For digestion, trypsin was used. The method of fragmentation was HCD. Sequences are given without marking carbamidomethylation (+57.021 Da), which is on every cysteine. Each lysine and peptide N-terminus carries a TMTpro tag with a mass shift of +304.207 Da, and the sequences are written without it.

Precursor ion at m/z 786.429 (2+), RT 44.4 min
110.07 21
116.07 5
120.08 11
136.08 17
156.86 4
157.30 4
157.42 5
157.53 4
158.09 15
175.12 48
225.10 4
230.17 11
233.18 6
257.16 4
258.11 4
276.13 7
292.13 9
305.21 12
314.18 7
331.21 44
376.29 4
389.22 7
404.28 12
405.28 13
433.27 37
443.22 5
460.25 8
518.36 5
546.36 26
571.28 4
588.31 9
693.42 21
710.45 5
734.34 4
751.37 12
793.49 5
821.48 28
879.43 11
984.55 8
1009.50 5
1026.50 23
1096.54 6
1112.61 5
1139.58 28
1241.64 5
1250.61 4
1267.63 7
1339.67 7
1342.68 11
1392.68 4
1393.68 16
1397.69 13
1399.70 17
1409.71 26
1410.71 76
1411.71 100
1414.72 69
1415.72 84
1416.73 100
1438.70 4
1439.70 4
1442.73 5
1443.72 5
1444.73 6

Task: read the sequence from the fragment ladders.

For precursor m/z 786.429 and charge 2+: neutral mass 1570.843 Da.

Stepping through the y ions from the C-terminus, beginning from water plus a proton (19.018):
y1 175.12: +156.10 = R
y 331.21: +156.09 = a gap consistent with R, or G + V
y 460.25: +129.04 = E
y 588.31: +128.06 = Q
y 751.37: +163.06 = Y
y 879.43: +128.06 = Q
y 1026.50: +147.07 = F
y 1139.58: +113.08 = L/I
From the final y ion to the full peptide (MH+): 432.27 = Q with the terminal +304.21

b ladder as read from the N-terminus, with a proton (1.007) as the base:
b1 433.27: +432.26 = Q with the terminal +304.21
b2 546.36: +113.09 = L/I
b3 693.42: +147.06 = F
b4 821.48: +128.06 = Q
b5 984.55: +163.07 = Y
b6 1112.61: +128.06 = Q
b7 1241.64: +129.03 = E
MH+ minus water minus the last b ion: 312.20 = a gap consistent with R + R

From these steps alone: QLFQYQE<156.09>R. L stands for leucine or isoleucine, which have the same mass.

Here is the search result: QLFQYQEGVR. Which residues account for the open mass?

156.09: GV, 156.090 by calculation
Its calculated mass is 1570.843 Da, and the precursor gives 1570.843.

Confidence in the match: 0.99
Identified fragments: {"F immonium": 120.08, "Y immonium": 136.08, "y1-17": 158.09, "y1": 175.12, "y2-17": 257.16, "intact tag": 305.21, "y3-17": 314.18, "y3": 331.21, "internal-LFQ": 389.22, "a1": 405.28, "b1": 433.27, "y4-17": 443.22, "y4": 460.25, "a2": 518.36, "b2": 546.36, "y5-17": 571.28, "y5": 588.31, "b3": 693.42, "y6-17": 734.34, "y6": 751.37, "a4": 793.49, "b4": 821.48, "y7": 879.43, "b5": 984.55, "y8": 1026.50, "b6": 1112.61, "y9": 1139.58, "b7": 1241.64}